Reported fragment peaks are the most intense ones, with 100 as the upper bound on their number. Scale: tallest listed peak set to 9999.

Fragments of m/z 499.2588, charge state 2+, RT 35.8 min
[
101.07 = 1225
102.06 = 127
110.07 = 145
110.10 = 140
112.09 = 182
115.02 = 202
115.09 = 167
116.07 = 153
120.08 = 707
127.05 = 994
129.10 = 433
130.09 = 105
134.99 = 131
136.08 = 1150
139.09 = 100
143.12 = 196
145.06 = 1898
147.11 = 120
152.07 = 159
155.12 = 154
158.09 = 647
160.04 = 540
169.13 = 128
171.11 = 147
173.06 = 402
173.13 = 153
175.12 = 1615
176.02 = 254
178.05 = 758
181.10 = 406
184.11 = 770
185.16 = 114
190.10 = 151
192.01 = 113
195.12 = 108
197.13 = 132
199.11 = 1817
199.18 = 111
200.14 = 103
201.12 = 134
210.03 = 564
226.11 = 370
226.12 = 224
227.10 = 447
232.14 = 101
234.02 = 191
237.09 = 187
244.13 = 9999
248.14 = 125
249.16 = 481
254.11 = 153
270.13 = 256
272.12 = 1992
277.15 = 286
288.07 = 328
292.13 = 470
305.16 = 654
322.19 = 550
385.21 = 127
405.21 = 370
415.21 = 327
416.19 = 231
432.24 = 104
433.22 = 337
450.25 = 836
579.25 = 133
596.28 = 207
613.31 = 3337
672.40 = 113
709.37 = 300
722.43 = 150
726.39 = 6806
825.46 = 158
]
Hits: {"[Carbamidomethyl]-DVLYQFR": "85%", "D[Carbamidomethyl]VLYQFR": "5%"}
These differ only in where the modification sits.
Modifications: carbamidomethylation on the N-terminus; Molecular formula: C46H68N12O13; Intensity explained: 73%; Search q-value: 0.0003; Neutral mass: 996.503 Da; Residues the ladder does not order: none
Labelled peaks for the leading candidate: {"101.07": "imm(Q)", "112.09": "imm(R-NH3)", "120.08": "imm(F)", "136.08": "imm(Y)", "145.06": "a1", "158.09": "y1-NH3", "173.06": "b1", "175.12": "y1", "244.13": "a2", "249.16": "internal LY-CO", "254.11": "b2-H2O", "272.12": "b2", "277.15": "internal LY", "292.13": "internal YQ", "305.16": "y2-NH3", "322.19": "y2", "385.21": "b3", "405.21": "internal LYQ", "432.24": "y3-H2O", "433.22": "y3-NH3", "450.25": "y3", "596.28": "y4-NH3", "613.31": "y4", "709.37": "y5-NH3", "726.39": "y5", "825.46": "y6"}

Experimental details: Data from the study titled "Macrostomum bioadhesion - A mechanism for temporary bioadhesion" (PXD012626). Organism of origin: Macrostomum lignano. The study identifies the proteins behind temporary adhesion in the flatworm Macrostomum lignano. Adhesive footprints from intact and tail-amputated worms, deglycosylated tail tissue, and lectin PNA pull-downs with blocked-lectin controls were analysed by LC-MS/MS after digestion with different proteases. Recorded for this sample: strain: DV1; material: adhesive footprints. Digestion protease: trypsin. How were the spectra acquired? On Q Exactive, using HCD.